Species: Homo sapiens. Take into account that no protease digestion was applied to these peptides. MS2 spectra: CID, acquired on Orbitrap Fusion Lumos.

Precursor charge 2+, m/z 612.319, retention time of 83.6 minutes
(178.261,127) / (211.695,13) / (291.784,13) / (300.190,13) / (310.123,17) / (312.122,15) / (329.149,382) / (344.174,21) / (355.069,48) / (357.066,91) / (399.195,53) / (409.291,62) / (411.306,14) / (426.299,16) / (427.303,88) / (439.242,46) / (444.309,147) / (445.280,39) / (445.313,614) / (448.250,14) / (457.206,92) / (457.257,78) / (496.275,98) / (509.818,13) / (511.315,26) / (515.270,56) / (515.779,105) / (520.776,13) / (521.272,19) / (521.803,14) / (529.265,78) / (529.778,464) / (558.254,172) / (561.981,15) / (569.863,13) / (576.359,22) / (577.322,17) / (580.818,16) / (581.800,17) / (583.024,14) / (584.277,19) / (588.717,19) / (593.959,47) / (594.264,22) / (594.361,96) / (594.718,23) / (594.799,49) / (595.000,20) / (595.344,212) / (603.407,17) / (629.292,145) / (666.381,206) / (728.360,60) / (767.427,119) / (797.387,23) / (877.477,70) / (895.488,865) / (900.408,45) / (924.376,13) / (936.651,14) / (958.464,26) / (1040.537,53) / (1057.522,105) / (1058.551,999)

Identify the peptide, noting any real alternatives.
LPIGDVATQYF
How sure: near certain
Could also be: n/a

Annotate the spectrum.
y2	329.149
y3	457.206
b5	496.275
y4	558.254
b6	595.344
y5	629.292
b7	666.381
y6	728.360
b8	767.427
b9-H2O	877.477
b9	895.488
y8	900.408
b10-H2O	1040.537
b10	1058.551

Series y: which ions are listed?
y2, y3, y4, y5, y6 and y8.